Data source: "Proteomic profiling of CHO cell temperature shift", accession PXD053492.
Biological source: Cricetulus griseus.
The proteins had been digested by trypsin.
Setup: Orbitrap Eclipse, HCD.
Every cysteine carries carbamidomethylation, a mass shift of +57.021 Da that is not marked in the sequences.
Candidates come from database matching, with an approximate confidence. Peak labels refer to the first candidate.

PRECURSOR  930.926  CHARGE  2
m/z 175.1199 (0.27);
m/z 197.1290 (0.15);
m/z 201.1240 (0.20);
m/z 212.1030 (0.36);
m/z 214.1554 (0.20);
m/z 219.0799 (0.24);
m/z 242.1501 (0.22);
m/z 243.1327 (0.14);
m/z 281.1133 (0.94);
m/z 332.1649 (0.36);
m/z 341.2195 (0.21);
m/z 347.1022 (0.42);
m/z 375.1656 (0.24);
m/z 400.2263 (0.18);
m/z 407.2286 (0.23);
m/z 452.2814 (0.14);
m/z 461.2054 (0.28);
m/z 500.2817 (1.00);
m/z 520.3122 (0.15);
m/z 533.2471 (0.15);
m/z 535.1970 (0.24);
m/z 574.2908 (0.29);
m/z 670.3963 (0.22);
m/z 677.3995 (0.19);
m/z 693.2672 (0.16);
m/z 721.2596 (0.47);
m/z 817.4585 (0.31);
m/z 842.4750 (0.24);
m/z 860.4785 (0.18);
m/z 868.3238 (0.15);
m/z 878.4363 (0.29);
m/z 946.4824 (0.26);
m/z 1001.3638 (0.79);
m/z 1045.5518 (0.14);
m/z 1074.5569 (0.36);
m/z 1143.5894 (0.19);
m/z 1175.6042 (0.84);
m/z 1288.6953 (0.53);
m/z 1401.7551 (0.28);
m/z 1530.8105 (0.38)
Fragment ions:
m/z 281.1133: y2
m/z 1001.3638: y8
m/z 242.1501: b2
m/z 341.2195: b3
m/z 860.4785: b8
m/z 842.4750: b8-H2O
m/z 214.1554: a2
m/z 347.1022: internal CGE
m/z 375.1656: internal PNY
m/z 535.1970: internal PNYC
m/z 721.2596: internal PNYCGE
ID: QLVTLFSAPNYCGEFD [55%]
Measured neutral mass: 1859.837 Da